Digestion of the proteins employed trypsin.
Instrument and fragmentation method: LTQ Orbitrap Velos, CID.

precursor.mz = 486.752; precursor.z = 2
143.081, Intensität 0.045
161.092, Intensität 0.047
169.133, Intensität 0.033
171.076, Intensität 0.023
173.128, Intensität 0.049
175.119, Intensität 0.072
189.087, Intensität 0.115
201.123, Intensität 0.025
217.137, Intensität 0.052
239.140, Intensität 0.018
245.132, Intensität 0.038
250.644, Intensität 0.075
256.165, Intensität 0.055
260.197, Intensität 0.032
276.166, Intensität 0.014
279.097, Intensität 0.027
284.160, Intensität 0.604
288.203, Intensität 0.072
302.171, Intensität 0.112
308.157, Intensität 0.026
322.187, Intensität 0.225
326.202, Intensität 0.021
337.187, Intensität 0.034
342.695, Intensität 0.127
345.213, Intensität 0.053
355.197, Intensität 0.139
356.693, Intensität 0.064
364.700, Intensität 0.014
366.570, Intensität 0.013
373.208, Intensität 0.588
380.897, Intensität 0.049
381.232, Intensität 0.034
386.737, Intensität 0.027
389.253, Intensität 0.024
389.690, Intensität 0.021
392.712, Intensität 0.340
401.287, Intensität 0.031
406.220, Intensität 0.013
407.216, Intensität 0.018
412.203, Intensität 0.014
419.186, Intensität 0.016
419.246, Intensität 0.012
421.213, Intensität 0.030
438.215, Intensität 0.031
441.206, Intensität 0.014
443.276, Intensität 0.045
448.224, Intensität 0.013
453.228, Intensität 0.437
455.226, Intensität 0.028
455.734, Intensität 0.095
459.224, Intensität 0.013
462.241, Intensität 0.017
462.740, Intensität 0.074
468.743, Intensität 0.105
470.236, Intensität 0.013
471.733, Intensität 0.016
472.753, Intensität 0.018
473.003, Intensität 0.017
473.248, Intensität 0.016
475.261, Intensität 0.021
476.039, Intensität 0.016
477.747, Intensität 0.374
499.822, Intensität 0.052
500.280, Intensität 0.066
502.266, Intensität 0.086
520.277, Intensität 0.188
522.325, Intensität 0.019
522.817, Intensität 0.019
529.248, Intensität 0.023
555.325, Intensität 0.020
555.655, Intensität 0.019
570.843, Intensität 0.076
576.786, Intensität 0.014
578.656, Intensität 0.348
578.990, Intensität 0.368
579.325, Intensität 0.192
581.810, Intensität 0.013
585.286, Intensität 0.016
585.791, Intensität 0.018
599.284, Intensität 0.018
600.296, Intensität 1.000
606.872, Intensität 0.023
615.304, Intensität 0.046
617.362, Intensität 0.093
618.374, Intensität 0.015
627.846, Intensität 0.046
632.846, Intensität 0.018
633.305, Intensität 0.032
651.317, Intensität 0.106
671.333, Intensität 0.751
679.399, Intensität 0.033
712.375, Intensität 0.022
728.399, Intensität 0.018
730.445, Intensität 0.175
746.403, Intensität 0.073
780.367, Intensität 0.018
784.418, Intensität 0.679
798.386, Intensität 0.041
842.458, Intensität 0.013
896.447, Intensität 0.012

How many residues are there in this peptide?
Peptide length = 8 residues.

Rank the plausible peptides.
STLAFMFR [confident]

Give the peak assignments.
161.092 (a2), 171.076 (b2-H2O), 175.119 (y1), 189.087 (b2), 284.160 (b3-H2O), 302.171 (b3), 322.187 (y2), 345.213 (a4), 355.197 (b4-H2O), 373.208 (b4), 392.712 (y6²⁺), 453.228 (y3), 477.747 (prec-H2O²⁺), 502.266 (b5-H2O), 520.277 (b5), 600.296 (y4), 633.305 (b6-H2O), 651.317 (b6), 671.333 (y5), 780.367 (b7-H2O), 784.418 (y6), 798.386 (b7)

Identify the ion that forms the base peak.
m/z 600.296 is labelled y4, which refers to the last 4 residues (FMFR), charge 1+.

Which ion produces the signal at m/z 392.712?
Peak at m/z 392.712, assigned y6²⁺: the last 6 residues (LAFMFR), charge 2+.